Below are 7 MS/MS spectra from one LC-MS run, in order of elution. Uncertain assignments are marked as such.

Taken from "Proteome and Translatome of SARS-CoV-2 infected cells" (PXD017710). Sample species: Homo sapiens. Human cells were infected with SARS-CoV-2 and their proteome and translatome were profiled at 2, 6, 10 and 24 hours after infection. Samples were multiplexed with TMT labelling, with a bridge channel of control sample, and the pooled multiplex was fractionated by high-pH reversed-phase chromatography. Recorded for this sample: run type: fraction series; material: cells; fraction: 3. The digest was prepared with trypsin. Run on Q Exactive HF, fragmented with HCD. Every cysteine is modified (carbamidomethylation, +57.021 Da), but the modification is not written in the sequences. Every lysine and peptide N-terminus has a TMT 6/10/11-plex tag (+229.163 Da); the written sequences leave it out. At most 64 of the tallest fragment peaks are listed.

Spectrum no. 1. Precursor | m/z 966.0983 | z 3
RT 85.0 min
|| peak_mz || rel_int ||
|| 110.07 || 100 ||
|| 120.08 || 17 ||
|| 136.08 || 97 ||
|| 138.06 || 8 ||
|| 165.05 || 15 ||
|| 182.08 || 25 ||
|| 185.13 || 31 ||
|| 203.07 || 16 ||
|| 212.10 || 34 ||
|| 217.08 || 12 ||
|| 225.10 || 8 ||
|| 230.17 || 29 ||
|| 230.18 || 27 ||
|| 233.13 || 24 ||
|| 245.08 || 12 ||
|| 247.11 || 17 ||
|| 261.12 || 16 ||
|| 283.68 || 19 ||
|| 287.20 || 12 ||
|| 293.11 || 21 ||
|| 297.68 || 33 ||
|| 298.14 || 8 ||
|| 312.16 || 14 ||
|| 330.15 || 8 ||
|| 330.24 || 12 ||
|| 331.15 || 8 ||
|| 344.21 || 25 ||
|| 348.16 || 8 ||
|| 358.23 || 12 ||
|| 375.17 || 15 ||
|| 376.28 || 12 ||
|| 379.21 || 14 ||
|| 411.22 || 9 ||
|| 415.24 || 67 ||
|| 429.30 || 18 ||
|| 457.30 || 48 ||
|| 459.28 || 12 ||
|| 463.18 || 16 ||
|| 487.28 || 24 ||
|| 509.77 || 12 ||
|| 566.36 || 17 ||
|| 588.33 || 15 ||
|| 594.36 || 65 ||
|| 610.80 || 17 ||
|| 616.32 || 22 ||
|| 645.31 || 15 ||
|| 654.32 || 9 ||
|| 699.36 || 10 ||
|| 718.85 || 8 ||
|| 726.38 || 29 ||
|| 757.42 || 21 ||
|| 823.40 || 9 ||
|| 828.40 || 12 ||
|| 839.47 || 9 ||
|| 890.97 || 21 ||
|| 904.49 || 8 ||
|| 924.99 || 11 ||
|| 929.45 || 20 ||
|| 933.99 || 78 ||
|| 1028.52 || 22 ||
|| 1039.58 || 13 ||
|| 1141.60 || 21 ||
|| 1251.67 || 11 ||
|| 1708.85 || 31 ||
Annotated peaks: [(110.07, "imm(H)"), (120.08, "imm(F)"), (136.08, "imm(Y)"), (182.08, "y1"), (203.07, "int SD"), (212.10, "int PN"), (217.08, "int DE-CO"), (225.10, "int SH"), (230.17, "whole tag"), (233.13, "int YP-CO"), (245.08, "int DE"), (261.12, "int YP"), (293.11, "y2-H2O"), (297.68, "b3²⁺"), (330.15, "int PYS-H2O"), (344.21, "b1"), (348.16, "int PYS"), (375.17, "int PNY"), (379.21, "b4²⁺"), (429.30, "a2"), (457.30, "b2"), (463.18, "int PYSD"), (509.77, "b6²⁺"), (566.36, "a3"), (594.36, "b3"), (610.80, "b8²⁺"), (645.31, "b9-H2O²⁺"), (654.32, "b9²⁺"), (718.85, "b10-H2O²⁺"), (757.42, "b4"), (904.49, "b5")]
Top hit: NLHYFNSDSFASHPNYPYSDEY
Assignment confidence: 90%
Modified residues: only the fixed ones | Share of listed intensity explained: 55% | Backbone bonds with an ion: 9 of 21

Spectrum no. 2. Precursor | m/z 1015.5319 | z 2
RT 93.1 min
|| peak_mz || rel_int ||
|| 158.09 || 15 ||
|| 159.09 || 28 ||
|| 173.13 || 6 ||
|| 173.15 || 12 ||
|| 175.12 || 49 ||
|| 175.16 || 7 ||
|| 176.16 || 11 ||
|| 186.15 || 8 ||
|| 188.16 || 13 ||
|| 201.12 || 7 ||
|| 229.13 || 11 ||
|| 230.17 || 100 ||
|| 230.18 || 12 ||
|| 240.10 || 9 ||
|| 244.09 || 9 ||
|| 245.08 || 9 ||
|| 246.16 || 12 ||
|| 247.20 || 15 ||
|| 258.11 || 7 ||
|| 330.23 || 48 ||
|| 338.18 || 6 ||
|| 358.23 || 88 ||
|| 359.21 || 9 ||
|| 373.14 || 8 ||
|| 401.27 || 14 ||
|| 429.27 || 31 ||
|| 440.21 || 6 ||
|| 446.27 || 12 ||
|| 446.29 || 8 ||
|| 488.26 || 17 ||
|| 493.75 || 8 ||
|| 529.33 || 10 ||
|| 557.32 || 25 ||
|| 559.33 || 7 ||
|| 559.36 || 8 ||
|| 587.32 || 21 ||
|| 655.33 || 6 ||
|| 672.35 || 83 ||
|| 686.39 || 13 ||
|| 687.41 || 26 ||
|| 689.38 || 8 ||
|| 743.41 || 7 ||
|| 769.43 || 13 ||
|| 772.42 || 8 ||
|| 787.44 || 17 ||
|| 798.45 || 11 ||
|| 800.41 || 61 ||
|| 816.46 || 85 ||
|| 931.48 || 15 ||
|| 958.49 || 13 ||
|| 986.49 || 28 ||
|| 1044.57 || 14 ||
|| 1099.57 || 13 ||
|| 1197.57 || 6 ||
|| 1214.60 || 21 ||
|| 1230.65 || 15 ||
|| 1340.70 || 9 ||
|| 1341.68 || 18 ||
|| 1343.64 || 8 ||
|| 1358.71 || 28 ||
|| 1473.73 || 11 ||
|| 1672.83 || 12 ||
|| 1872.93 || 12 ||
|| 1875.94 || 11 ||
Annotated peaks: [(158.09, "y1-NH3"), (159.09, "imm(W)"), (173.13, "int LS-CO"), (175.12, "y1"), (201.12, "int LS"), (229.13, "y2-NH3"), (230.17, "whole tag"), (240.10, "int EQ-H2O"), (244.09, "int QD"), (245.08, "int DE"), (246.16, "y2"), (258.11, "int EQ"), (330.23, "a1"), (358.23, "b1"), (373.14, "int DEQ"), (401.27, "a2"), (429.27, "b2"), (446.27, "y4"), (529.33, "a3"), (557.32, "b3"), (559.36, "y5"), (655.33, "b4-NH3"), (672.35, "b4"), (687.41, "y6"), (772.42, "a5"), (798.45, "y7-H2O"), (800.41, "b5"), (816.46, "y7"), (931.48, "y8"), (958.49, "a6"), (986.49, "b6"), (1044.57, "y9"), (1099.57, "b7"), (1197.57, "b8-NH3"), (1214.60, "b8"), (1230.65, "y10"), (1340.70, "y11-H2O"), (1341.68, "y11-NH3"), (1343.64, "b9"), (1358.71, "y11"), (1473.73, "y12"), (1672.83, "y14")]
Top hit: QAQDQWLDEQLSIAR
Assignment confidence: 99%
Modified residues: only the fixed ones | Share of listed intensity explained: 80% | Backbone bonds with an ion: 13 of 14

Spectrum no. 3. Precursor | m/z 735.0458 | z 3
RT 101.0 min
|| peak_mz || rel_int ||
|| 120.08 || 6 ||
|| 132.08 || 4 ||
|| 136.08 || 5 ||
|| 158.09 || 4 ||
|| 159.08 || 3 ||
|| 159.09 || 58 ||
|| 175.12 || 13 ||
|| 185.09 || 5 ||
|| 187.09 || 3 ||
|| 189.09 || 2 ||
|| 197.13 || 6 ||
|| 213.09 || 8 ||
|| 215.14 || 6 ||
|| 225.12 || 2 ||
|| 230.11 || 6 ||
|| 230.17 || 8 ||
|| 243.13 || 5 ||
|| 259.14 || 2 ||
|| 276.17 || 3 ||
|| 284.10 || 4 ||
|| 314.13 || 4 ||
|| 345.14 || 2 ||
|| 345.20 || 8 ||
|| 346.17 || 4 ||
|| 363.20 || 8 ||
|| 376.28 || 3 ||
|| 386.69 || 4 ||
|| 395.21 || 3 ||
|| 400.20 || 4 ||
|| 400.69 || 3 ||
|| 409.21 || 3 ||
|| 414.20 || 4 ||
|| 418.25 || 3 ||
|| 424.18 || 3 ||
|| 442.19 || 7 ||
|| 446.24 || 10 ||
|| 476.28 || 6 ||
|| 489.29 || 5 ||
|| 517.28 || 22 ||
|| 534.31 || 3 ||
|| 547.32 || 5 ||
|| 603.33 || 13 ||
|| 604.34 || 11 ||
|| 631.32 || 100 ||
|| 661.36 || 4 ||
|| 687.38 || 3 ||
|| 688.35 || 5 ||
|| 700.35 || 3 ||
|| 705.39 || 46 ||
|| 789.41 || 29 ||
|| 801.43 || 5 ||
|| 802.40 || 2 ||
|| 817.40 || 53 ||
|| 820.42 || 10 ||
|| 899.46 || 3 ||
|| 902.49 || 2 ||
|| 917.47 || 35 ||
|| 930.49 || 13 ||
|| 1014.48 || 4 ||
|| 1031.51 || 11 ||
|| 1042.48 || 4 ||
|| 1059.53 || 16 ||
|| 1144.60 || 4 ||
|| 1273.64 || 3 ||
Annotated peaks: [(158.09, "y1-NH3"), (159.08, "int TG"), (159.09, "imm(W)"), (175.12, "y1"), (185.09, "int PD-CO"), (189.09, "int ST"), (213.09, "int PD"), (215.14, "int LE-CO"), (225.12, "int LE-H2O"), (230.11, "int TGA"), (230.17, "whole tag"), (243.13, "int LE"), (259.14, "y2-NH3"), (276.17, "y2"), (314.13, "int PDT"), (345.14, "int DTGA"), (345.20, "b1"), (346.17, "y3-NH3"), (363.20, "y3"), (418.25, "a2"), (442.19, "int PDTGA"), (446.24, "b2"), (476.28, "y4"), (489.29, "a3"), (517.28, "b3"), (547.32, "y5"), (603.33, "a4"), (604.34, "y6"), (631.32, "b4"), (687.38, "y7-H2O"), (705.39, "y7"), (789.41, "a5"), (802.40, "y8-H2O"), (817.40, "b5"), (820.42, "y8"), (899.46, "y9-H2O"), (902.49, "a6"), (917.47, "y9"), (930.49, "b6"), (1014.48, "y10-NH3"), (1031.51, "y10"), (1059.53, "b7"), (1144.60, "y11"), (1273.64, "y12")]
Top hit: DTANWLEINPDTGAISTR
Assignment confidence: 99%
Modified residues: only the fixed ones | Share of listed intensity explained: 88% | Backbone bonds with an ion: 17 of 17

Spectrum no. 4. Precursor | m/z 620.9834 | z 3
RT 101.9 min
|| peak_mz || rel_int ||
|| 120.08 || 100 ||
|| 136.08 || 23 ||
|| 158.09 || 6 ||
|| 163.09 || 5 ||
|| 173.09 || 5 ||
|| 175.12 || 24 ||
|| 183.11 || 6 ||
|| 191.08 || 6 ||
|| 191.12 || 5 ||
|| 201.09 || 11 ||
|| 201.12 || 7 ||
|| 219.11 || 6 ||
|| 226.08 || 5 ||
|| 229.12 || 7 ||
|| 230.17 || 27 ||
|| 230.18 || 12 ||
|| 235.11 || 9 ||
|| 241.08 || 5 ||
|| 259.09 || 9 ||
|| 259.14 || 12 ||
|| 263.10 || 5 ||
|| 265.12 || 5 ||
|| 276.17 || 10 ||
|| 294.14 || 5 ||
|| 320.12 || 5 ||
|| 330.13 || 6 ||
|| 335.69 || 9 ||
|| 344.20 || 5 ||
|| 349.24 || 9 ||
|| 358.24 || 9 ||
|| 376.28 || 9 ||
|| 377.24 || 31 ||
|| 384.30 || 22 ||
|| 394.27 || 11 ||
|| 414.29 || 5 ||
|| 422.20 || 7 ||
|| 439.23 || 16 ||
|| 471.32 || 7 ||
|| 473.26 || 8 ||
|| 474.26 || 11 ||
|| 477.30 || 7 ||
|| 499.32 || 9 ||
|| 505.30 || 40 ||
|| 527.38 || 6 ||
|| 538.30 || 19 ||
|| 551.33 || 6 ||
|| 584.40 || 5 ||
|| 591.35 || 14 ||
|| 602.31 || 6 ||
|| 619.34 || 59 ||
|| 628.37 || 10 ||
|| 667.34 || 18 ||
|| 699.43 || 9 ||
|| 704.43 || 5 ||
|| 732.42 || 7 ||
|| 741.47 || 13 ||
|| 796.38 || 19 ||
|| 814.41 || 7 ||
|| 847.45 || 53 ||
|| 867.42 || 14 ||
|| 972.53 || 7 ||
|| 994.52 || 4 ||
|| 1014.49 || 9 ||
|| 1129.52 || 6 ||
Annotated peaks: [(120.08, "imm(F)"), (136.08, "imm(Y)"), (158.09, "y1-NH3"), (173.09, "int AE-CO"), (175.12, "y1"), (191.12, "int FA-CO"), (201.09, "int AE"), (201.12, "int ID-CO"), (219.11, "int FA"), (229.12, "int ID"), (230.17, "whole tag"), (235.11, "int DF-CO"), (241.08, "int EE-H2O"), (259.09, "int EE"), (259.14, "y2-NH3"), (263.10, "int DF"), (265.12, "int YT"), (276.17, "y2"), (330.13, "int AEE"), (349.24, "a1"), (377.24, "b1"), (422.20, "y3-NH3"), (439.23, "y3"), (477.30, "a2"), (505.30, "b2"), (538.30, "y4"), (591.35, "a3"), (602.31, "b3-NH3"), (619.34, "b3"), (667.34, "y5"), (704.43, "a4"), (732.42, "b4"), (796.38, "y6"), (847.45, "b5"), (867.42, "y7"), (994.52, "b6"), (1014.49, "y8"), (1129.52, "y9")]
Top hit: FQNIDFAEEVYTR
Assignment confidence: 99%
Modified residues: only the fixed ones | Share of listed intensity explained: 75% | Backbone bonds with an ion: 12 of 12

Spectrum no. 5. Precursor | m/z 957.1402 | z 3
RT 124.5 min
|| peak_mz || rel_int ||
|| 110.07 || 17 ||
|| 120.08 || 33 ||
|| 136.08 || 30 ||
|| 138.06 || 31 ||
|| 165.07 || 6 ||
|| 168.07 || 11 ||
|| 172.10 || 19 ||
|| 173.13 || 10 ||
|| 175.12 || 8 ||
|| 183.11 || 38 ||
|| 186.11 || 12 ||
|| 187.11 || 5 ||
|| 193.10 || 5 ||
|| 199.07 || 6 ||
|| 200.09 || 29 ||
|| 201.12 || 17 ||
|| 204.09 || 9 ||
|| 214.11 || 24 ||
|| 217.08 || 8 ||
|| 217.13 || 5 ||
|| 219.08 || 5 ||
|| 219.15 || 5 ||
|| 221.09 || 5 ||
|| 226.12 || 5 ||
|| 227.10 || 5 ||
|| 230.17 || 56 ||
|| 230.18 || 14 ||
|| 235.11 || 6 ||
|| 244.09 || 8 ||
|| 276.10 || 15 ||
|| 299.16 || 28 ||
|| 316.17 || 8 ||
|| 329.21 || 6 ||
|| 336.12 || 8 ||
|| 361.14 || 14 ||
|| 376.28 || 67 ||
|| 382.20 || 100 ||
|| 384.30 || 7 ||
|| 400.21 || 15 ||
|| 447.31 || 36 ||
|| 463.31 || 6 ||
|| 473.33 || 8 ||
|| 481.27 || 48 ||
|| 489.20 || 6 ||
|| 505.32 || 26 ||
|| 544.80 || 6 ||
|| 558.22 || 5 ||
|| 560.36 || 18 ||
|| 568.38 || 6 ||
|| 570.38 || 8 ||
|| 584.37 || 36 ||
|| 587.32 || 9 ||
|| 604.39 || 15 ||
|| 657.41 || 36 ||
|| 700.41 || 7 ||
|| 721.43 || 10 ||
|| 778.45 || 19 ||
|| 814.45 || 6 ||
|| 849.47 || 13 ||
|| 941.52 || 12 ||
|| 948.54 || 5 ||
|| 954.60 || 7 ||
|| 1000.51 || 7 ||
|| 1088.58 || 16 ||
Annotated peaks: [(120.08, "imm(F)"), (230.17, "whole tag"), (329.21, "y4²⁺"), (376.28, "y1"), (463.31, "y2"), (560.36, "y3"), (587.32, "b3"), (657.41, "y4"), (700.41, "b4"), (814.45, "b5"), (1000.51, "b7")]
Top hit: IEDLNEGM(ox)DFDTMDIDLPPSK
Assignment confidence: 50%
Other possibilities: IEDLNEGMDFDTM(ox)DIDLPPSK (40%)
These differ only in where the modification sits.

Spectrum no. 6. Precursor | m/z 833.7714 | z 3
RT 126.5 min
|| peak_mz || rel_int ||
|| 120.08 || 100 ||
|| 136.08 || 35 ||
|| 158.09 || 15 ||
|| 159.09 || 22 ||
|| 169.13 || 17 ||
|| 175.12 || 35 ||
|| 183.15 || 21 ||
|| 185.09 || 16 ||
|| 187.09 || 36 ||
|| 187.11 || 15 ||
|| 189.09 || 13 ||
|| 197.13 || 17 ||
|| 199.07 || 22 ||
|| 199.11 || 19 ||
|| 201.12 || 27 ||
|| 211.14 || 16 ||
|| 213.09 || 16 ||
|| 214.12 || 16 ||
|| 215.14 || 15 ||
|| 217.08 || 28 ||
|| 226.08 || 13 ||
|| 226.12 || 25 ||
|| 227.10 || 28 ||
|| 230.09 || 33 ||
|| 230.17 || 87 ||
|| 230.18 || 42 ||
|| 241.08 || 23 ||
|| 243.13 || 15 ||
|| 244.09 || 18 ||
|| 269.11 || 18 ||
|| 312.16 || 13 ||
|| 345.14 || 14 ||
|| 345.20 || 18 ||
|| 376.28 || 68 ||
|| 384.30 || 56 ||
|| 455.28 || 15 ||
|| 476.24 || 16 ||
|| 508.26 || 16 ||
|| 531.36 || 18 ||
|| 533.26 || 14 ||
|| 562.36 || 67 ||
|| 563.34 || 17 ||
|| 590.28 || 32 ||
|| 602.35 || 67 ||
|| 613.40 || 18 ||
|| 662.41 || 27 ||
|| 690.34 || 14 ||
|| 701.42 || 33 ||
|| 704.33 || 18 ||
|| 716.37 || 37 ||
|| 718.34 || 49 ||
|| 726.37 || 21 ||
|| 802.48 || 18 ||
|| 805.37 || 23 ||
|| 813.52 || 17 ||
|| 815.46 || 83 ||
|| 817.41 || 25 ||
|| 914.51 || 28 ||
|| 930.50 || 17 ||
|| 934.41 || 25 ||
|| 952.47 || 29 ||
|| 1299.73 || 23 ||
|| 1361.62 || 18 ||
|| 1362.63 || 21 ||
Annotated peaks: [(120.08, "imm(F)"), (158.09, "y1-NH3"), (175.12, "y1"), (230.17, "whole tag"), (455.28, "b3"), (602.35, "b4"), (701.42, "b5"), (805.37, "y6-NH3"), (815.46, "b6"), (934.41, "y7-NH3"), (1361.62, "y11"), (1362.63, "y11 iso1")]
Top hit: GPAFVNPLIPESPEEEELFR
Assignment confidence: 90%
Modified residues: only the fixed ones | Share of listed intensity explained: 29% | Backbone bonds with an ion: 6 of 19

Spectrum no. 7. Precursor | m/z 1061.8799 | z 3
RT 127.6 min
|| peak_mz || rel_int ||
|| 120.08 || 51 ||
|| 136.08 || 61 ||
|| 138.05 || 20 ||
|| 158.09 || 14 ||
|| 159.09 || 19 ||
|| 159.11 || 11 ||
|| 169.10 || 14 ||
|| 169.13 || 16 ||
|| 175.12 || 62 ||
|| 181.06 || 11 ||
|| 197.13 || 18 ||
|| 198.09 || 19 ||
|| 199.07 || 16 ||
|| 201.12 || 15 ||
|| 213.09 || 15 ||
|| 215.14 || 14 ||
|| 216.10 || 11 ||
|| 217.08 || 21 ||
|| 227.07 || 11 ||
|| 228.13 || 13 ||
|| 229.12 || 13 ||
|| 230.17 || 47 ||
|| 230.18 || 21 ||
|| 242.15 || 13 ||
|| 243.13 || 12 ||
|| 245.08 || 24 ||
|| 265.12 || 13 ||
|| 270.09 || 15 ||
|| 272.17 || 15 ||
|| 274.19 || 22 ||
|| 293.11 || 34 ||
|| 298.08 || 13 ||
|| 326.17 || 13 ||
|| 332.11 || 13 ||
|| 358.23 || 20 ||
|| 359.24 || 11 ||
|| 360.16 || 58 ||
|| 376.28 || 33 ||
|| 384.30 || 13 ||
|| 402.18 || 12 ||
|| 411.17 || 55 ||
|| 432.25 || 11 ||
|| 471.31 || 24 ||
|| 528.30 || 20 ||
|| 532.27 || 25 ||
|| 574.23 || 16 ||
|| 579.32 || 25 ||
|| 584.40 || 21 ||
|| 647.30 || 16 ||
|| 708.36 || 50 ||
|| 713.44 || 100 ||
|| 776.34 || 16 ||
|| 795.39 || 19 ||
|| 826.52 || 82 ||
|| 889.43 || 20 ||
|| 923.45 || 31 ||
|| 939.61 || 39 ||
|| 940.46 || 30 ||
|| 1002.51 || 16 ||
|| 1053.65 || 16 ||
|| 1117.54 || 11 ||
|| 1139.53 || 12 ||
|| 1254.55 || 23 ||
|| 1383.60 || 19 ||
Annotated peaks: [(120.08, "imm(F)"), (136.08, "imm(Y)"), (158.09, "y1-NH3"), (175.12, "y1"), (230.17, "whole tag"), (274.19, "y2"), (358.23, "b1"), (471.31, "b2"), (532.27, "y4"), (584.40, "b3"), (647.30, "y5"), (713.44, "b4"), (776.34, "y6"), (826.52, "b5"), (889.43, "y7"), (939.61, "b6"), (1002.51, "y8"), (1053.65, "b7"), (1117.54, "y9")]
Top hit: QILEILNSTGVEYETFDILEDEEVR
Assignment confidence: 99%
Modified residues: only the fixed ones | Share of listed intensity explained: 43% | Backbone bonds with an ion: 15 of 24